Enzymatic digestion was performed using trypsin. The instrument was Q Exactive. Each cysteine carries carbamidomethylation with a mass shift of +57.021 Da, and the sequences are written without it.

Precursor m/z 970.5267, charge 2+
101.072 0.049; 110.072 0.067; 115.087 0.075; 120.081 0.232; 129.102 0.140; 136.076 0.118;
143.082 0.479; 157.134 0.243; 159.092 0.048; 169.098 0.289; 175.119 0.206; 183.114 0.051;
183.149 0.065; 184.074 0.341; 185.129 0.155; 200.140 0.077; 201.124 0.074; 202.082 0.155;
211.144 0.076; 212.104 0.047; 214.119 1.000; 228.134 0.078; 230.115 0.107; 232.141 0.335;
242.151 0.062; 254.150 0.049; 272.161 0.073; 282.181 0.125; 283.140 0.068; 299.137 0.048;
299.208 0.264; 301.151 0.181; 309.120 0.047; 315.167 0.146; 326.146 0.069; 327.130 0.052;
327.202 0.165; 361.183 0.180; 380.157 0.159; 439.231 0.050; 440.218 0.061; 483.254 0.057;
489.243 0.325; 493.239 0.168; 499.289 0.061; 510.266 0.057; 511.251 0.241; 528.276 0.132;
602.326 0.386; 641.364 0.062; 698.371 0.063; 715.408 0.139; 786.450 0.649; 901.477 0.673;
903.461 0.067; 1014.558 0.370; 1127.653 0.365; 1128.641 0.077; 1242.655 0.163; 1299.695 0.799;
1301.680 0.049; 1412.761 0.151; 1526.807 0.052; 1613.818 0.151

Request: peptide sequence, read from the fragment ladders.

Precursor m/z = 970.5267, charge = 2+, neutral mass = 1939.039 Da.

The y ladder begins at 19.018 (water plus a proton) and is read from the C-terminus:
y1 175.119: +156.101 = R
y2 232.141: +57.022 = G
y3 361.183: +129.042 = E
y4 489.243: +128.060 = Q
y5 602.326: +113.083 = L/I
y6 715.408: +113.082 = L/I
y7 786.450: +71.042 = A
y8 901.477: +115.027 = D
y9 1014.558: +113.081 = L/I
y10 1127.653: +113.095 = L/I
y12 1299.695: +172.042 = a gap that could be D + G
y13 1412.761: +113.066 = L/I
y14 1526.807: +114.046 = N
Going from the last y ion to the whole peptide (MH+): 413.24 = an unassigned stretch

b series, read from the N-terminus, starting from a proton (1.007):
b2 143.082: +142.075 = possibly A + A
b3 214.119: +71.037 = A
b4 327.202: +113.083 = L/I
b6 528.276: +201.074 = a gap that could be N + S
b7 641.364: +113.088 = L/I
b8 698.371: +57.007 = G

b 327.202 plus y 1526.807 differs from the neutral mass plus two protons by 87.04 = S
b 698.371 plus y 1127.653 differs from the neutral mass plus two protons by 115.03 = D

Sequence with mass gaps: [gap 142.075]ALSNLGDLLDALLQEGR. Read L as L or I.

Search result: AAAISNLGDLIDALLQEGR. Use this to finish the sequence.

AA accounts for the 142.075 gap (calc. 142.074).
Total: 1939.037 Da calculated, 1939.039 Da from the precursor.

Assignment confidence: high
Identified fragments:
  214.119 b3
  1299.695 y12
  901.477 y8
  786.450 y7
  143.082 b2
  602.326 y5
  1014.558 y9
  1127.653 y10
  232.141 y2
  489.243 y4
  299.208 a4
  157.134 int(AI-CO)
  511.251 b6-NH3
  175.119 y1
  361.183 y3
  327.202 b4
  1242.655 y11
  202.082 int(SN)
  185.129 int(AI)
  1412.761 y13
  1613.818 y15
  315.167 int(ISN)
  715.408 y6
  528.276 b6
  228.134 int(NL)
  200.140 int(NL-CO)
  115.087 a2
  201.124 int(IS)
  272.161 int(AIS)
  698.371 b8
  641.364 b7
  242.151 int(LQ)
  510.266 b6-H2O
  1526.807 y14
  183.114 int(IS-H2O)
  254.150 int(AIS-H2O)
  101.072 imm(Q)